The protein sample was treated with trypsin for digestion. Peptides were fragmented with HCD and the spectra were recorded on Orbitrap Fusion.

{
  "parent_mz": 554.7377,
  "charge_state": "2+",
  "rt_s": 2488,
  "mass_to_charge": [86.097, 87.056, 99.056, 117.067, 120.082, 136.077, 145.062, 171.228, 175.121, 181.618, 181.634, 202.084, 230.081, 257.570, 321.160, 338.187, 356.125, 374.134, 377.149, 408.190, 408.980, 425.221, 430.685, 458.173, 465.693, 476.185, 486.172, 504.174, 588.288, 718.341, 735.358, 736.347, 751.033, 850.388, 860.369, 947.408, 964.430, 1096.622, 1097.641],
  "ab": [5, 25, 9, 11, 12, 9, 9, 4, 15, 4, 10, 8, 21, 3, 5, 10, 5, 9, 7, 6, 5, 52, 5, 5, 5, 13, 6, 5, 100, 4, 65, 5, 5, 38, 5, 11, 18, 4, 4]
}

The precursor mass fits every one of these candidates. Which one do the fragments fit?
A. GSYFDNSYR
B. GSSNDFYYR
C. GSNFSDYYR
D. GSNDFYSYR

D, peptide GSNDFYSYR.

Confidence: confident
Labelled peaks: y4 588.288, y5 735.358, y3 425.221, y6 850.388, imm. N 87.056, internal ND 230.081, y7 964.430, y1 175.121, imm. F 120.082, a2 117.067, y7-NH3 947.408, y2 338.187, imm. Y 136.077, b2 145.062, b4 374.134, internal SN 202.084, internal NDF 377.149, y3-NH3 408.190, b4-H2O 356.125, y2-NH3 321.160, b5-NH3 504.174, y5-NH3 718.341